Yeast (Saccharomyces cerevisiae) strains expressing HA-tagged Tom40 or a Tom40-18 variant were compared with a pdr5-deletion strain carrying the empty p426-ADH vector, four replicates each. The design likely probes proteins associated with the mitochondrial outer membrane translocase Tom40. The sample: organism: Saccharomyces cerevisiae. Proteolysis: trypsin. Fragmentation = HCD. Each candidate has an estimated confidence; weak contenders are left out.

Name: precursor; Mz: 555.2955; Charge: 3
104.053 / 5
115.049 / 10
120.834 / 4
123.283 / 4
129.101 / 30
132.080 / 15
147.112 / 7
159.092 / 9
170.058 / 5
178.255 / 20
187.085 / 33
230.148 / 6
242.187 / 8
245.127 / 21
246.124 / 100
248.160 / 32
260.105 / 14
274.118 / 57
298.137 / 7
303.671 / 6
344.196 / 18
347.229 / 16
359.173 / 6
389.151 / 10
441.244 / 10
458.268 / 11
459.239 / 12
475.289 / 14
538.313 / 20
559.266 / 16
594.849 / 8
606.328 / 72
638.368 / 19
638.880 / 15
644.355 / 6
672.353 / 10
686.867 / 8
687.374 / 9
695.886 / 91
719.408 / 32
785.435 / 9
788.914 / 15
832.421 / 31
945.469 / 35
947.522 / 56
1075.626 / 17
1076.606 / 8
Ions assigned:
m/z 147.112: y1
m/z 248.160: y2
m/z 347.229: y3
m/z 475.289: y4
m/z 606.328: y5
m/z 303.671: y5²⁺
m/z 719.408: y6
m/z 947.522: y8
m/z 1075.626: y9
m/z 538.313: y9²⁺
m/z 594.849: y10²⁺
m/z 638.368: y11²⁺
m/z 695.886: y12²⁺
m/z 788.914: y13²⁺
m/z 274.118: b2
m/z 389.151: b3
m/z 945.469: b8
m/z 129.101: y1-H2O
m/z 230.148: y2-H2O
m/z 458.268: y4-NH3
m/z 686.867: y12-H2O²⁺
m/z 687.374: y12-NH3²⁺
m/z 246.124: a2
m/z 242.187: LK internal
m/z 260.105: MQ internal
m/z 359.173: MQV internal
m/z 104.053: immonium M
m/z 159.092: immonium W
Putative IDs:
1. SWDSLKDLIMQVTK: 0.99
Calculated mass: 1662.8651 Da | Bond coverage: 12 of 13 | Residues whose order the peaks leave open: D7-L8